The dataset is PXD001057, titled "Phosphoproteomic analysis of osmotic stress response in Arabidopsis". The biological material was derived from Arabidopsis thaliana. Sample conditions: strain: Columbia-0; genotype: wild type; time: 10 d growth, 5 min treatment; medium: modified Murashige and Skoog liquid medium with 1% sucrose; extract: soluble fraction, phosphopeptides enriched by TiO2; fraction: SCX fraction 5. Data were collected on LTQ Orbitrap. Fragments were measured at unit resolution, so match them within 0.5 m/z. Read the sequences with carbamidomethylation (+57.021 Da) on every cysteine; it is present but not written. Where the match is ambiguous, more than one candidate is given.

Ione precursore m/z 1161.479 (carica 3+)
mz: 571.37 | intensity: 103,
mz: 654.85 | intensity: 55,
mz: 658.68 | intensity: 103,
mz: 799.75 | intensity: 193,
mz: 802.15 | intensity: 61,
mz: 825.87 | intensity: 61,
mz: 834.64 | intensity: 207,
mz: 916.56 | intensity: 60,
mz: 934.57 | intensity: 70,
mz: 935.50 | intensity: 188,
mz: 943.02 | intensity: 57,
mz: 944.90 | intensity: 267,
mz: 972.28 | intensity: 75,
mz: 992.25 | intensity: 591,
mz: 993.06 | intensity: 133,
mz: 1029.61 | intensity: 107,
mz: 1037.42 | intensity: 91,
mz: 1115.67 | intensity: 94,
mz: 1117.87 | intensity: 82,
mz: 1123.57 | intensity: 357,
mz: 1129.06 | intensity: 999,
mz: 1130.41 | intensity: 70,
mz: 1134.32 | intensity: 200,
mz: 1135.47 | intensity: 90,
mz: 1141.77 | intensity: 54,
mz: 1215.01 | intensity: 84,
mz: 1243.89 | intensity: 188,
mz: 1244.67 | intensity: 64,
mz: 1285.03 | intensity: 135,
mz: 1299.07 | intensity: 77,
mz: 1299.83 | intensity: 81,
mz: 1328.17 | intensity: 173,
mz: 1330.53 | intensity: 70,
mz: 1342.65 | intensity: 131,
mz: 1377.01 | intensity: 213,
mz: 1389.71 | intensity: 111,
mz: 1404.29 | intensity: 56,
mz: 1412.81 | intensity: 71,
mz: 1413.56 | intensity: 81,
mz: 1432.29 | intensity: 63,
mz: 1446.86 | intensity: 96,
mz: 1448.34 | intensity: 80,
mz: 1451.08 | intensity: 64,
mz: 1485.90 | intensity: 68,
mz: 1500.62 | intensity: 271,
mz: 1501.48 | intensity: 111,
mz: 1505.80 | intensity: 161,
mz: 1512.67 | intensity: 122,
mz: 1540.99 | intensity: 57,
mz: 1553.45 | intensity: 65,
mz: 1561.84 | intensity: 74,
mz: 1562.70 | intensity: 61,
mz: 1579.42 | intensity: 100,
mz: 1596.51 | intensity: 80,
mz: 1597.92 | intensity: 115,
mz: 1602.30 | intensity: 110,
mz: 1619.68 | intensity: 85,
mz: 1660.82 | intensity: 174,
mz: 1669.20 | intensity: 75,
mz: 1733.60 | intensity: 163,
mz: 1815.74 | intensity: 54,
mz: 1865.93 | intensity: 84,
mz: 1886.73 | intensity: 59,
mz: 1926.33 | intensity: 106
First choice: unidentified
Precursor neutral mass: 3481.415 Da